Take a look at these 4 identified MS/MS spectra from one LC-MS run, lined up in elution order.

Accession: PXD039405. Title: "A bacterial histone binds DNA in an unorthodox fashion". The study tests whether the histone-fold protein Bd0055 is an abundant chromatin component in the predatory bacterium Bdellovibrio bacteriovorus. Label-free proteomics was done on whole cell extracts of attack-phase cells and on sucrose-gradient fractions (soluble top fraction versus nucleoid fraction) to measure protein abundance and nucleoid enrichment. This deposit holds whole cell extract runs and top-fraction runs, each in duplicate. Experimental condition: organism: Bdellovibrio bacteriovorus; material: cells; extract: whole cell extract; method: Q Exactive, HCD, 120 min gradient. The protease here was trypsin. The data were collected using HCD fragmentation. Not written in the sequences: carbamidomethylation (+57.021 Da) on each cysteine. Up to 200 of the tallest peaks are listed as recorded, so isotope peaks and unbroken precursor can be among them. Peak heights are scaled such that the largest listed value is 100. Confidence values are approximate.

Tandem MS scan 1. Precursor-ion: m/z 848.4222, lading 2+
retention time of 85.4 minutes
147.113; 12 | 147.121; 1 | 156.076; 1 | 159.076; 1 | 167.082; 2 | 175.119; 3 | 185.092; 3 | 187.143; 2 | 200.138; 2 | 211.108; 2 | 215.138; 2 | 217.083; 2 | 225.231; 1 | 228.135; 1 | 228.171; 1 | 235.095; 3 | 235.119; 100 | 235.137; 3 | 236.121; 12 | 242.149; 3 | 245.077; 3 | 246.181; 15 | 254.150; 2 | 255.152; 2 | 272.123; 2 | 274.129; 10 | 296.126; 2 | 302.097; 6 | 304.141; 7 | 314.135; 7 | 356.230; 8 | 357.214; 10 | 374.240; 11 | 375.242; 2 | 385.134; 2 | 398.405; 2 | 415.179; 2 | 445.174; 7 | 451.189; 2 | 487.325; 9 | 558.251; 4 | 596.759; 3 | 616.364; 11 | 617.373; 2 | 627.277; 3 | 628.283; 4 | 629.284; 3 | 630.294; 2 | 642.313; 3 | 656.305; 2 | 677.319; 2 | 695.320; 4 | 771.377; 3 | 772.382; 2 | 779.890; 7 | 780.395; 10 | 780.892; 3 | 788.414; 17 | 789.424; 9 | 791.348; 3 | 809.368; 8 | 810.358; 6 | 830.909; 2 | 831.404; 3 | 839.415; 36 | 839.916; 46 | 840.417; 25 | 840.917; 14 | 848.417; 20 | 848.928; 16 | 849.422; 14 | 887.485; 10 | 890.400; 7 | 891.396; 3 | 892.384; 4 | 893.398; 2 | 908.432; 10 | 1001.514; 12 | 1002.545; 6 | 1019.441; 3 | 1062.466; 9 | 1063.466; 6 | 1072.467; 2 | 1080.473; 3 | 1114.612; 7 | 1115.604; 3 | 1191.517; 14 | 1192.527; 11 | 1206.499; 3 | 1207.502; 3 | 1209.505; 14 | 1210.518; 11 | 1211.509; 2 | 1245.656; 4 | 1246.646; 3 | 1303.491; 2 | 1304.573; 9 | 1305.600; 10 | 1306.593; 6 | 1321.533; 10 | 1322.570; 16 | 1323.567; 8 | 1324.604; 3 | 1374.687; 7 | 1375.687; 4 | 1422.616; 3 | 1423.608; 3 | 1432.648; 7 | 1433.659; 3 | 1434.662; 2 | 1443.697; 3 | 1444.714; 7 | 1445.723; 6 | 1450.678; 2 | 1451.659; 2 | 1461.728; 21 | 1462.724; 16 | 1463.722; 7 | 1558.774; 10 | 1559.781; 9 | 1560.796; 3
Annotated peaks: 147.11 [y1 +K]; 246.18 [y2 +V]; 374.24 [y3 +Q]; 487.33 [y4 +I]; 616.36 [y5 +E]; 788.41 [y7 +GD]; 887.49 [y8 +V]; 1001.51 [y9 +N]; 1114.61 [y10 +L]; 1245.66 [y11 +M]; 1374.69 [y12 +E]; 1461.73 [y13 +S]; 1558.77 [y14 +P]; 779.89 [y14 2+]; 235.12 [b2 +HP]; 451.19 [b4 +SE]; 695.32 [b6 +ML]; 809.37 [b7 +N]; 908.43 [b8 +V]; 1080.47 [b10 +GD]; 1209.51 [b11 +E]; 1450.68 [b13 +IQ]; 228.17 [y2-H2O]; 356.23 [y3-H2O]; 357.21 [y3-NH3]; 771.38 [y7-NH3]; 1443.70 [y13-H2O]; 1444.71 [y13-NH3]; 304.14 [b3-H2O]; 677.32 [b6-H2O]; 791.35 [b7-H2O]; 1062.47 [b10-H2O]; 1191.52 [b11-H2O]; 596.76 [b11-NH3 2+]; 1304.57 [b12-H2O]; 1305.60 [b12-NH3]; 1432.65 [b13-H2O]; 839.42 [parent-H2O 2+]; 839.92 [parent-NH3 2+]; 848.42 [parent 2+]; 167.08 [internal PS-H2O]; 185.09 [internal PS]; 200.14 [internal LN-CO]; 217.08 [internal SE]; 228.14 [internal LN]; 242.15 [internal IQ]; 245.08 [internal DE]; 272.12 [internal VGD]; 296.13 [internal PSE-H2O]; 302.10 [internal GDE]; 314.14 [internal PSE]; 445.17 [internal PSEM]; 236.12 [b2 isotope]; 375.24 [y3 isotope]; 617.37 [y5 isotope]; 772.38 [y7-NH3 isotope]; 780.40 [y14 2+ isotope]; 780.89 [y14 2+ 2nd isotope]; 789.42 [y7 isotope]; 840.42 [parent-NH3 2+ isotope]; 840.92 [parent-NH3 2+ 2nd isotope]; 1063.47 [b10-H2O isotope]; 1192.53 [b11-H2O isotope]; 1210.52 [b11 isotope]; 1306.59 [b12-NH3 isotope]; 1375.69 [y12 isotope]; 1433.66 [b13-H2O isotope]; 1434.66 [b13-H2O 2nd isotope]; 1445.72 [y13-NH3 isotope]; 1462.72 [y13 isotope]; 1463.72 [y13 2nd isotope]; 1559.78 [y14 isotope]; 1560.80 [y14 2nd isotope]
Sequences that fit:
- HPSEMLNVGDEIQVK, near certain
Explained intensity: 79%

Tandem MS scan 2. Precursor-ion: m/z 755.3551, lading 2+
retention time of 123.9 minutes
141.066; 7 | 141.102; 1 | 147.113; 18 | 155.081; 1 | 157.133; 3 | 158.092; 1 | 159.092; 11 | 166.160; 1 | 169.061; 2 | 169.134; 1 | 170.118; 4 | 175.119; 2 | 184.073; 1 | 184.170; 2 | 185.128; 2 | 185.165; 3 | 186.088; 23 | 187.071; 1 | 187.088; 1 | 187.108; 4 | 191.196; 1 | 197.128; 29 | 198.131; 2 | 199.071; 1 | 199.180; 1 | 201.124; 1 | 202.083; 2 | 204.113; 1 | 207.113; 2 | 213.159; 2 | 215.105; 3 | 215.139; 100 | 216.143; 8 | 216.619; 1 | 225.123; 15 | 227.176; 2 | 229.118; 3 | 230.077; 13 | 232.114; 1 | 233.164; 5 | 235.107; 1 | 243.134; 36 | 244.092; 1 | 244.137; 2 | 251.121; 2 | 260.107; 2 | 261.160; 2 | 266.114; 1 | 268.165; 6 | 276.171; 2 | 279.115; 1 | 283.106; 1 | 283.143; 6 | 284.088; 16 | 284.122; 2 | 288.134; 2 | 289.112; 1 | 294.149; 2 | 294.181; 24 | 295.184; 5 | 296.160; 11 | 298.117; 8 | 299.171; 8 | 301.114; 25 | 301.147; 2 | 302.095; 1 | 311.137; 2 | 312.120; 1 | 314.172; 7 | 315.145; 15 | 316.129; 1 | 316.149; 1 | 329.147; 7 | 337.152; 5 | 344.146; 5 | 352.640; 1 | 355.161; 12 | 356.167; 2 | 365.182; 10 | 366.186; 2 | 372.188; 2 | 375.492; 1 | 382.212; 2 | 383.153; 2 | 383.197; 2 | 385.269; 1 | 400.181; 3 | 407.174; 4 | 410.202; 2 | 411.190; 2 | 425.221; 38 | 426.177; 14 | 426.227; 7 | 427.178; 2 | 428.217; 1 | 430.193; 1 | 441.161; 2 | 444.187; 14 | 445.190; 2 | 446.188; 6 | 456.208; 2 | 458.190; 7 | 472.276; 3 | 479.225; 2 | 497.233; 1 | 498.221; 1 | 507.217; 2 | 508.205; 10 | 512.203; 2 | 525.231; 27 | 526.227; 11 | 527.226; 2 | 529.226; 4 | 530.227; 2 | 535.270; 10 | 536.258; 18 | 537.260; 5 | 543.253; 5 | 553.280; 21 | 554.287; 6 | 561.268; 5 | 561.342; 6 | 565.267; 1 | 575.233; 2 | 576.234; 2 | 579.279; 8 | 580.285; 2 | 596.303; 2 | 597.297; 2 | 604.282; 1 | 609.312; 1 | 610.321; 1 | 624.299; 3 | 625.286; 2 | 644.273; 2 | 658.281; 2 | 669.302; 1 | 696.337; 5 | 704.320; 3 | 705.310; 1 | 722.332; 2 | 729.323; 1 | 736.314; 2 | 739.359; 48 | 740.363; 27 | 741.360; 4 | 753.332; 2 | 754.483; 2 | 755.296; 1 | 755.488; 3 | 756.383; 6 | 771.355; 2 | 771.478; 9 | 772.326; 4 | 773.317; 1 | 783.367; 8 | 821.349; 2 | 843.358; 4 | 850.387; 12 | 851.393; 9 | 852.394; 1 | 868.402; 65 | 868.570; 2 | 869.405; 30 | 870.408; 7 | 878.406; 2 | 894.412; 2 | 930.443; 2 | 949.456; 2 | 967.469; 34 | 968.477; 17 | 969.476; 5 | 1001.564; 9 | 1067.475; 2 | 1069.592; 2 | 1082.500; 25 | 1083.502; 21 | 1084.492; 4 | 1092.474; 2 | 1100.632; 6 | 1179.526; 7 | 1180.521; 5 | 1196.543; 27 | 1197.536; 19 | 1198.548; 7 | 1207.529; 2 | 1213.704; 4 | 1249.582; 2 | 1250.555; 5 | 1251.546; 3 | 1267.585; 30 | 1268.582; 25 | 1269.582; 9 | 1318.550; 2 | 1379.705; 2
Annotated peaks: 147.11 [y1 +K]; 294.18 [y2 +F]; 425.22 [y3 +M]; 553.28 [y4 +Q]; 739.36 [y5 +W]; 868.40 [y6 +E]; 967.47 [y7 +V]; 1082.50 [y8 +D]; 1196.54 [y9 +N]; 1267.59 [y10 +A]; 243.13 [b2 +EL]; 314.17 [b3 +A]; 428.22 [b4 +N]; 771.36 [b7 +DVE]; 276.17 [y2-H2O]; 535.27 [y4-H2O]; 536.26 [y4-NH3]; 722.33 [y5-NH3]; 850.39 [y6-H2O]; 949.46 [y7-H2O]; 1250.56 [y10-NH3]; 225.12 [b2-H2O]; 296.16 [b3-H2O]; 410.20 [b4-H2O]; 411.19 [b4-NH3]; 525.23 [b5-H2O]; 624.30 [b6-H2O]; 625.29 [b6-NH3]; 1067.48 [b9-H2O]; 215.14 [a2]; 157.13 [internal LA-CO]; 158.09 [internal AN-CO]; 185.13 [internal LA]; 186.09 [internal AN]; 201.12 [internal VE-CO]; 202.08 [internal ND-CO]; 229.12 [internal VE]; 230.08 [internal ND]; 251.12 [internal MF-CO]; 260.11 [internal QM]; 279.12 [internal MF]; 288.13 [internal EW-CO]; 298.12 [internal EW-H2O]; 299.17 [internal LAN]; 301.11 [internal AND]; 315.15 [internal WQ]; 316.13 [internal EW]; 329.15 [internal NDV]; 344.15 [internal DVE]; 400.18 [internal ANDV]; 407.17 [internal QMF]; 426.18 [internal EWQ-H2O]; 444.19 [internal EWQ]; 446.19 [internal WQM]; 458.19 [internal NDVE]; 530.23 [internal DVEW]; 543.25 [internal VEWQ]; 159.09 [Imm-W]; 216.14 [a2 isotope]; 244.14 [b2 isotope]; 295.18 [y2 isotope]; 316.15 [internal WQ isotope]; 426.23 [y3 isotope]; 427.18 [internal EWQ-H2O isotope]; 445.19 [internal EWQ isotope]; 537.26 [y4-NH3 isotope]; 554.29 [y4 isotope]; 740.36 [y5 isotope]; 851.39 [y6-H2O isotope]; 852.39 [y6-H2O 2nd isotope]; 869.41 [y6 isotope]; 870.41 [y6 2nd isotope]; 968.48 [y7 isotope]; 969.48 [y7 2nd isotope]; 1083.50 [y8 isotope]; 1197.54 [y9 isotope]; 1198.55 [y9 2nd isotope]; 1268.58 [y10 isotope]; 1269.58 [y10 2nd isotope]
Sequences that fit:
- ELANDVEWQMFK, near certain
Explained intensity: 73%

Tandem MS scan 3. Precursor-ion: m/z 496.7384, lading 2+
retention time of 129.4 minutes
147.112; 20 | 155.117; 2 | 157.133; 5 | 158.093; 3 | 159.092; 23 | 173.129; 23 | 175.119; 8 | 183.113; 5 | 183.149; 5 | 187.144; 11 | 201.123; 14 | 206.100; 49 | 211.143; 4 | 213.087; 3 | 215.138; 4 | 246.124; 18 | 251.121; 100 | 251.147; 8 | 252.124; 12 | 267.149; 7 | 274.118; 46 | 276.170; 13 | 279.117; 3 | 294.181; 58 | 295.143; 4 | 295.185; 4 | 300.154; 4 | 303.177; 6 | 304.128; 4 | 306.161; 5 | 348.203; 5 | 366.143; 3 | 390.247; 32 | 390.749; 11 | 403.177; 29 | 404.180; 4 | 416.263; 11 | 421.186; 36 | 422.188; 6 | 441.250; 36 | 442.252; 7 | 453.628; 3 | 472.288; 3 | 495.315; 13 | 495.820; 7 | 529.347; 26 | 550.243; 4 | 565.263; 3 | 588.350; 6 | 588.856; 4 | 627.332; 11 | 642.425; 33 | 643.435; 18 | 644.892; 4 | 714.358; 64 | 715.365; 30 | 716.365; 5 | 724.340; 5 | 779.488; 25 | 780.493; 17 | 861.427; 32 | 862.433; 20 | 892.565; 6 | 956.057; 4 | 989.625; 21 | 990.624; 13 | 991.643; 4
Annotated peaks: 147.11 [y1 +K]; 294.18 [y2 +F]; 441.25 [y3 +F]; 627.33 [y4 +W]; 714.36 [y5 +S]; 861.43 [y6 +F]; 279.12 [b2 +MF]; 366.14 [b3 +S]; 276.17 [y2-H2O]; 251.12 [a2]; 246.12 [internal SW-CO]; 267.15 [internal FF-CO]; 274.12 [internal SW]; 295.14 [internal FF]; 403.18 [internal FSW-H2O]; 421.19 [internal FSW]; 159.09 [Imm-W]; 252.12 [a2 isotope]; 295.19 [y2 isotope]; 404.18 [internal FSW-H2O isotope]; 422.19 [internal FSW isotope]; 442.25 [y3 isotope]; 715.37 [y5 isotope]; 716.37 [y5 2nd isotope]; 862.43 [y6 isotope]
Sequences that fit:
- MFSWFFK, near certain
Explained intensity: 57%

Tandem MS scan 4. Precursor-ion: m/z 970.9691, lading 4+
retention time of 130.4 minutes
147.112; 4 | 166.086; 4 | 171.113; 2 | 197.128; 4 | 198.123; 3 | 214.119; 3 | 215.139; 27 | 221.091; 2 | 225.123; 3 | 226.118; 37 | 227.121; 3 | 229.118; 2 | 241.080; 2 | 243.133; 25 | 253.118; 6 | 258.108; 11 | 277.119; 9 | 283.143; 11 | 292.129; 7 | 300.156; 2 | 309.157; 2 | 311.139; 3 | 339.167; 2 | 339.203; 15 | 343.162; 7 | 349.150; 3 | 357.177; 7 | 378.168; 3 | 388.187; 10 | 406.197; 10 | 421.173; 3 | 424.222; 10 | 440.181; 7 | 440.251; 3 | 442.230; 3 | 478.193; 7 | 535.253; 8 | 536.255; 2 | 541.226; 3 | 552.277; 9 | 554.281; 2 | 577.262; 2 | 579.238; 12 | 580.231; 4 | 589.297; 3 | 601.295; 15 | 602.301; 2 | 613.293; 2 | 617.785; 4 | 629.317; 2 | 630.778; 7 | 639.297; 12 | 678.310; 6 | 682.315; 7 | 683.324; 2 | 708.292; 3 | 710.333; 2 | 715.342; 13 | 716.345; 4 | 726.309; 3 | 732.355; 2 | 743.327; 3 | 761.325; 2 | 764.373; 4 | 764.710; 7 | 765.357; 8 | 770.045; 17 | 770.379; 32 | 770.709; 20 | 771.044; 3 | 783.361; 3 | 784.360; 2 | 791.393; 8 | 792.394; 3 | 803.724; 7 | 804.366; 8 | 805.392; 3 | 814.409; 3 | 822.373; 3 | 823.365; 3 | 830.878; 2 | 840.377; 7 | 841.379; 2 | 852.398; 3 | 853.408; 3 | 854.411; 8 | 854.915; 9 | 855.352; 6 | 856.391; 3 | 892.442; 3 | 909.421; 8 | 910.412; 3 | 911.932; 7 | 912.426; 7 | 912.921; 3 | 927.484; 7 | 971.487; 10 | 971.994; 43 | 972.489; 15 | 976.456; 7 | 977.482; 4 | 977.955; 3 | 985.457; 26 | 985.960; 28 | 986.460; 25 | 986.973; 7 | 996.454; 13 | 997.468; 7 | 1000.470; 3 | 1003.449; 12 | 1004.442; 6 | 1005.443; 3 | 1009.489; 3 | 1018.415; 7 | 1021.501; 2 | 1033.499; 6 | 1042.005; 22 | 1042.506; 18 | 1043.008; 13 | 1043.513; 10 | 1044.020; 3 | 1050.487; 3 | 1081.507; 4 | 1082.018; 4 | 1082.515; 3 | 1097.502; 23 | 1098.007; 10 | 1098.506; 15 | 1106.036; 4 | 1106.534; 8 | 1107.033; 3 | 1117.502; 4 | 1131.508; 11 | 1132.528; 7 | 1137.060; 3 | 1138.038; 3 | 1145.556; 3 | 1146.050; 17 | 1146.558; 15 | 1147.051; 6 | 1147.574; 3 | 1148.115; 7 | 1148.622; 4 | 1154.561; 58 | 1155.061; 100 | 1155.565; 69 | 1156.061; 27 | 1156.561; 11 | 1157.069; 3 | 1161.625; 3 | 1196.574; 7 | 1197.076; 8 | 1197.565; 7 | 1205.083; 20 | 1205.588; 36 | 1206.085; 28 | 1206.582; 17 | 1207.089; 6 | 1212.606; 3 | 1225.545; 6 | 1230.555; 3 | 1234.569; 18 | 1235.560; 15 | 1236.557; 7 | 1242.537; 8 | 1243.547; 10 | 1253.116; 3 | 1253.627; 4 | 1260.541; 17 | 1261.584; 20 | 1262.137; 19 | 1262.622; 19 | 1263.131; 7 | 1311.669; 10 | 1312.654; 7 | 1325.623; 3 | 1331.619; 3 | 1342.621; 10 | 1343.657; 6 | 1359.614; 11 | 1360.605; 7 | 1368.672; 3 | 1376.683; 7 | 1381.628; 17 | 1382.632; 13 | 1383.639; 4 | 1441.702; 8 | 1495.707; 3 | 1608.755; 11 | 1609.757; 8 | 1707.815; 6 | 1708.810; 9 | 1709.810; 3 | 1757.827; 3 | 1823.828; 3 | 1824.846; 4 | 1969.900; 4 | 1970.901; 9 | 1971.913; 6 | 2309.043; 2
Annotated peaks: 147.11 [y1 +K]; 424.22 [y3 +NY]; 552.28 [y4 +Q]; 715.34 [y5 +Y]; 852.40 [y6 +H]; 909.42 [y7 +G]; 996.45 [y8 +S]; 1097.50 [y9 +T]; 1234.57 [y10 +H]; 617.79 [y10 2+]; 1381.63 [y11 +F]; 1608.76 [y13 +NL]; 1707.82 [y14 +V]; 854.41 [y14 2+]; 911.93 [y15 2+ +D]; 1969.90 [y16 +F]; 985.46 [y16 2+]; 1042.01 [y17 2+ +I]; 1106.04 [y18 2+ +Q]; 1154.56 [y19 2+ +P]; 770.05 [y19 3+]; 1205.08 [y20 2+ +T]; 803.72 [y20 3+]; 1033.50 [y26 3+]; 243.13 [b2 +EL]; 406.20 [b3 +Y]; 682.32 [b5 +FE]; 783.36 [b6 +T]; 840.38 [b7 +G]; 1003.45 [b8 +Y]; 1131.51 [b9 +Q]; 1260.54 [b10 +E]; 1359.61 [b11 +V]; 976.46 [y16-H2O 2+]; 1145.56 [y19-H2O 2+]; 1146.05 [y19-NH3 2+]; 1196.57 [y20-NH3 2+]; 1253.12 [y21-NH3 2+]; 225.12 [b2-H2O]; 388.19 [b3-H2O]; 535.25 [b4-H2O]; 822.37 [b7-H2O]; 1242.54 [b10-H2O]; 215.14 [a2]; 1331.62 [a11]; 198.12 [internal PQ-CO]; 214.12 [internal VN]; 221.09 [internal GY]; 226.12 [internal PQ]; 229.12 [internal EV]; 258.11 [internal QE]; 277.12 [internal FE]; 283.14 [internal YF-CO]; 292.13 [internal YQ]; 311.14 [internal YF]; 339.17 [internal QEV-H2O]; 339.20 [internal PQI]; 349.15 [internal GYQ]; 357.18 [internal QEV]; 378.17 [internal FET]; 421.17 [internal YQE]; 440.18 [internal YFE]; 440.25 [internal ITPQ]; 442.23 [internal DVNL]; 478.19 [internal GYQE]; 541.23 [internal YFET]; 601.30 [internal PQIFD]; 227.12 [internal PQ isotope]; 536.26 [b4-H2O isotope]; 602.30 [internal PQIFD isotope]; 683.32 [b5 isotope]; 716.35 [y5 isotope]; 770.38 [y19 3+ isotope]; 770.71 [y19 3+ 2nd isotope]; 771.04 [y19 3+ 3rd isotope]; 784.36 [b6 isotope]; 841.38 [b7 isotope]; 853.41 [y6 isotope]; 854.92 [y14 2+ isotope]; 912.43 [y15 2+ isotope]; 912.92 [y15 2+ 2nd isotope]; 985.96 [y16 2+ isotope]; 986.46 [y16 2+ 2nd isotope]; 1042.51 [y17 2+ isotope]; 1043.01 [y17 2+ 2nd isotope]; 1043.51 [y17 2+ 3rd isotope]; 1098.51 [y9 isotope]; 1106.53 [y18 2+ isotope]; 1107.03 [y18 2+ 2nd isotope]; 1146.56 [y19-NH3 2+ isotope]; 1147.05 [y19-NH3 2+ 2nd isotope]; 1155.06 [y19 2+ isotope]; 1155.57 [y19 2+ 2nd isotope]; 1156.06 [y19 2+ 3rd isotope]; 1197.08 [y20-NH3 2+ isotope]; 1205.59 [y20 2+ isotope]; 1206.09 [y20 2+ 2nd isotope]; 1206.58 [y20 2+ 3rd isotope]; 1243.55 [b10-H2O isotope]; 1253.63 [y21-NH3 2+ isotope]; 1382.63 [y11 isotope]; 1383.64 [y11 2nd isotope]; 1609.76 [y13 isotope]; 1708.81 [y14 isotope]; 1709.81 [y14 2nd isotope]
Sequences that fit:
- ELYFETGYQEVITPQIFDVNLFHTSGHYQNYK, near certain
Explained intensity: 69%